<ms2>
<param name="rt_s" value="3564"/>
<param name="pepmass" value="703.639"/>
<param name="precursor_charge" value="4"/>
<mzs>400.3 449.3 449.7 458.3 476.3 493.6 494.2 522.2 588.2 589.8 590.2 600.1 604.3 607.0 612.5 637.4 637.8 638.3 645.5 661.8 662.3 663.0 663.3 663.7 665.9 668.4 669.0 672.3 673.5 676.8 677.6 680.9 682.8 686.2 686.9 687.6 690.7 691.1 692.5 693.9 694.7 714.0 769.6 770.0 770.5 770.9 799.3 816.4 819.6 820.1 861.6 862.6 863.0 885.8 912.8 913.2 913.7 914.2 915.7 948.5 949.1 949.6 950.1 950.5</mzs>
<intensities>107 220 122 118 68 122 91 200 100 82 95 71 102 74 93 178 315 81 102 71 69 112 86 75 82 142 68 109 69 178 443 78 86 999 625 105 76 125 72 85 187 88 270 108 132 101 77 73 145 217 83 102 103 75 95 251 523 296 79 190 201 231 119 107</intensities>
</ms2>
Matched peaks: 769.6 = y14(2+), 913.2 = y17(2+), 948.5 = y18(2+), 816.4 = b8, 637.4 = b13(2+), 693.9 = b14(2+), 799.3 = b8-NH3
Best candidate: C(cam)ALQNAASVAGMVLTTQAIVVDKPKPK picked at isotope +1
Posterior probability: 75%
Could also be: C(cam)ALQNAASVAGMVLTTQ(deam)AIVVDKPKPK [10%]
Precursor neutral mass: 2810.527 Da (M+1 peak)

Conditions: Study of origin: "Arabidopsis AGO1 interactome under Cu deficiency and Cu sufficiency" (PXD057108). The sample was obtained from Arabidopsis thaliana. The sample: strain: Col-0; material: seedlings; time: 12 days growth; extract: Strep-Tactin affinity purification of TST-AGO1 complexes. The peptides result from digestion with trypsin. Instrument: Orbitrap Fusion, CID. Fragment tolerance: 0.5 m/z.